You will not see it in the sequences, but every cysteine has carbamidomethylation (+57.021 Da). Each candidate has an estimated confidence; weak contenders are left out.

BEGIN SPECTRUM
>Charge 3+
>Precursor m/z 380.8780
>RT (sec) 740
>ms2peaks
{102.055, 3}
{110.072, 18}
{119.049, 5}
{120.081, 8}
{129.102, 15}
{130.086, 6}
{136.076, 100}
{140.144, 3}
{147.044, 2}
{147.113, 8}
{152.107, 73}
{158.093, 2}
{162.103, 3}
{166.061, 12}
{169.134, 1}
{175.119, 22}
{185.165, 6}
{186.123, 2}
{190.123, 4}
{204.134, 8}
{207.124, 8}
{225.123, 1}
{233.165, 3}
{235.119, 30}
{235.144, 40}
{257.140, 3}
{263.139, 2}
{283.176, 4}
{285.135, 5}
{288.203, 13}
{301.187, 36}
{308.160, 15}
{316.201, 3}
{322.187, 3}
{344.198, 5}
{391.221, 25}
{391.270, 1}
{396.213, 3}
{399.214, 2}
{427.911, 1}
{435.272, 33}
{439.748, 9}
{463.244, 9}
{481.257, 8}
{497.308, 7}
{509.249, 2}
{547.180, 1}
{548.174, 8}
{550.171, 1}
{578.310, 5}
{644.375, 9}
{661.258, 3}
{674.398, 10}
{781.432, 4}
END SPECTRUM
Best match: YVPHFK[Crotonyl]PGK, 99%
Calculated mass: 1139.6128 Da; Error: -0.5 ppm; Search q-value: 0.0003; Precursor neutral mass: 1139.612 Da
Annotation:
m/z 110.072: H immonium
m/z 120.081: F immonium
m/z 129.102: y1-H2O
m/z 130.086: y1-NH3
m/z 136.076: Y immonium
m/z 147.113: y1
m/z 186.123: y2-H2O
m/z 204.134: y2
m/z 207.124: int. PH-CO
m/z 235.119: int. PH
m/z 235.144: a2
m/z 257.140: int. HF-CO
m/z 263.139: b2
m/z 283.176: y3-H2O
m/z 285.135: int. HF
m/z 301.187: y3
m/z 316.201: int. FK[Crotonyl]-CO
m/z 344.198: int. FK[Crotonyl]
m/z 391.221: y6(2+)
m/z 439.748: y7(2+)
m/z 481.257: int. HFK[Crotonyl]
m/z 497.308: y4
m/z 578.310: int. PHFK[Crotonyl]
m/z 644.375: y5
m/z 781.432: y6

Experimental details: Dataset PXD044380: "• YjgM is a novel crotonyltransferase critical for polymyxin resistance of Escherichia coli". Source species: Escherichia coli. The peptides result from digestion with trypsin. Tandem mass spectra were obtained on Q Exactive by means of HCD fragmentation.